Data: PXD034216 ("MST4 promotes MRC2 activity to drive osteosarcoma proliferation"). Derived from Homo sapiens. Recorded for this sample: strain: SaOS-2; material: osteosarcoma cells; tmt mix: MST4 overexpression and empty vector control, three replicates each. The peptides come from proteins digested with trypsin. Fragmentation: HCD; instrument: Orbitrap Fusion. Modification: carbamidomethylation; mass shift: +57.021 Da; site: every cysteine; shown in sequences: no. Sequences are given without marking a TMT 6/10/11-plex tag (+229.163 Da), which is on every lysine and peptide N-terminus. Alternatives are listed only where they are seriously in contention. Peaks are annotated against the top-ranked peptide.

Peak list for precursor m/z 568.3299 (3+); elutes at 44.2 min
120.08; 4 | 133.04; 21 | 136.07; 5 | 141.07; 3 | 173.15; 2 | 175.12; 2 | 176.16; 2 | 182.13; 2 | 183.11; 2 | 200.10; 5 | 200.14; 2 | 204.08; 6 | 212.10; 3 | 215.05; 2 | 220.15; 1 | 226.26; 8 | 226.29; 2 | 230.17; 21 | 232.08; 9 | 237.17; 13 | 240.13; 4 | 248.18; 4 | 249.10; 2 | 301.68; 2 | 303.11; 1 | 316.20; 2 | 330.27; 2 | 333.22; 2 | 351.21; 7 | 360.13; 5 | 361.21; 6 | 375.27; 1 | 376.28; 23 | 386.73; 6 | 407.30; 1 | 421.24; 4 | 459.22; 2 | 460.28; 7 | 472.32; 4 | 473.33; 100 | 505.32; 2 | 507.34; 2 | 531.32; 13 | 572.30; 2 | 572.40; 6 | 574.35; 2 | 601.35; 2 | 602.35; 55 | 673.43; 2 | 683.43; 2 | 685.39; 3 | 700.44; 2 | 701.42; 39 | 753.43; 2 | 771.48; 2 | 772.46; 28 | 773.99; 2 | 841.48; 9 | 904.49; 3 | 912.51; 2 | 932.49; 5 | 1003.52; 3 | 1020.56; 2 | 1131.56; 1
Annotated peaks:
473.33 y2
602.35 b4
701.42 b5
772.46 b6
376.28 y1
230.17 whole tag
133.04 imm. C(cam)
531.32 b3
237.17 y2(2+)
232.08 int(AC)
460.28 b2
204.08 int(AC-28)
361.21 b1
572.40 y3
200.10 int(AQ)
360.13 int(CAQ)
932.49 b7
1003.52 b8
904.49 a7
683.43 y4-17
673.43 a5
574.35 a4
333.22 a1
303.11 int(ACA)
Peptide candidates: {"MVAAVACAQVPK": "firm, 99%"}
PTMs: only the fixed ones | Molecular formula: C69[13C]8H133N17[15N]2O19S2 | Calculated monoisotopic mass: 1701.9676 Da | Precursor error: +0.2 ppm | Share of listed intensity explained: 77% | Protein match: Methylcrotonoyl-CoA carboxylase beta chain, mitochondrial (MCCC2, Q9HCC0) | Location: 425-436 | Organism: Homo sapiens | Neutral mass: 1701.968 Da